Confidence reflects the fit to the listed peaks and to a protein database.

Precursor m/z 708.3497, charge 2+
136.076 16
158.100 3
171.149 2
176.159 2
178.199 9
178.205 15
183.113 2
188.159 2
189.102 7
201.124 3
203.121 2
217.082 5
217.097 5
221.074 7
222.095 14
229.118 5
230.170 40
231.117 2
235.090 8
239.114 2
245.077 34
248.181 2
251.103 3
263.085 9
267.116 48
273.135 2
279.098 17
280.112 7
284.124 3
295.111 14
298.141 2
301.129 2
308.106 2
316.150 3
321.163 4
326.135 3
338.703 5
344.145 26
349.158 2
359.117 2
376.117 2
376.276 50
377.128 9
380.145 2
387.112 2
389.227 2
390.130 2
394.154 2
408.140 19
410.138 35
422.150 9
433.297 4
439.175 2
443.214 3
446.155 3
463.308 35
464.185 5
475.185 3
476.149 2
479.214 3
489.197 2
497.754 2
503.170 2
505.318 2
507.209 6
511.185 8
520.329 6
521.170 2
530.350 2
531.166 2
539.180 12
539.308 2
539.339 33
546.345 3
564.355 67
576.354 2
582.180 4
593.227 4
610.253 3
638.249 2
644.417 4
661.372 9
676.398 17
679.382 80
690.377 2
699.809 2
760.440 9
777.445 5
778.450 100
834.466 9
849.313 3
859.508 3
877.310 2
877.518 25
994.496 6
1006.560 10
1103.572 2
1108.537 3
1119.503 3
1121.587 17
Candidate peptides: {"MYDEVVDTSK[+229.1629]": 0.99}
Modifications: a TMT 6/10/11-plex tag on K10; Molecular formula: C58[13C]4H99N12[15N]O22S; Calculated monoisotopic mass: 1414.6853 Da; Cleavages seen: 8 of 9; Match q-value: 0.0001; Protein match: Acetoacetyl-CoA synthetase (Aacs, Q9D2R0); Residues: 76-85; Protein's organism: Mus musculus; Measured neutral mass: 1414.685 Da; Order not shown by the fragments: M1-Y2
Fragment assignments:
* 136.08 = immonium Y
* 201.12 = internal EV-CO
* 217.08 = internal DT
* 229.12 = internal EV
* 230.17 = cleaved tag
* 245.08 = internal DE
* 251.10 = internal YD-CO
* 267.12 = a2+
* 279.10 = internal YD
* 295.11 = b2+
* 298.14 = internal VDT-H2O
* 316.15 = internal VDT
* 326.14 = internal DEV-H2O
* 344.15 = internal DEV
* 376.28 = y1+
* 390.13 = internal YDE-H2O
* 408.14 = internal YDE
* 410.14 = b3+
* 443.21 = internal DEVV
* 463.31 = y2+
* 507.21 = internal YDEV
* 511.19 = a4+
* 521.17 = b4-H2O+
* 539.18 = b4+
* 546.35 = y3-H2O+
* 564.36 = y3+
* 610.25 = a5+
* 638.25 = b5+
* 661.37 = y4-H2O+
* 679.38 = y4+
* 760.44 = y5-H2O+
* 778.45 = y5+
* 859.51 = y6-H2O+
* 877.52 = y6+
* 1006.56 = y7+
* 1103.57 = y8-H2O+
* 1121.59 = y8+

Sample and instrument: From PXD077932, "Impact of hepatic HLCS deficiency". Source species: Mus musculus. Conditions of this sample: run type: fraction series; material: liver; genotype: Hlcs floxed; time: 24 h fasted; tmt mix: eGFP-injected control and iCre-injected Hlcs liver knockout; fraction: 6. Proteolysis was carried out with trypsin. Acquisition: HCD on Orbitrap Fusion Lumos.